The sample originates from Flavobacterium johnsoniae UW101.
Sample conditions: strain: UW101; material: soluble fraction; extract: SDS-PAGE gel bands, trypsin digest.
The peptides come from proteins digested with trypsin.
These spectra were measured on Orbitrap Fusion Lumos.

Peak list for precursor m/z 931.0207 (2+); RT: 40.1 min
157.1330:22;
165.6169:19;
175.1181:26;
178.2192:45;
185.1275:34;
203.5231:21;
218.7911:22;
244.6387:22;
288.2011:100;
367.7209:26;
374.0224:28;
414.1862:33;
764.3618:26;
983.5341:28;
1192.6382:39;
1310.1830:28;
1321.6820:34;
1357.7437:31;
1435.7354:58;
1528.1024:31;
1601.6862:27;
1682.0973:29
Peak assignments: y1 +R at 175.1181, y2 +L at 288.2011, y11 at 1321.6820, y12 +N at 1435.7354, b2 +AI at 185.1275, a2 at 157.1330
Putative IDs:
* AIIKNESFDLILTDLR (0.90)
Chemical formula: C84H141N21O26
Precursor mass error: -4.7 ppm
Intensity explained: 38%
Backbone bonds with an ion: 5 of 15
Protein: Two component, sigma54 specific, transcriptional regulator, Fis family (Fjoh_0638, A5FM99)
Protein positions: 39-54
Residues the ladder does not order: A1-I2, I3-K4, E6-D14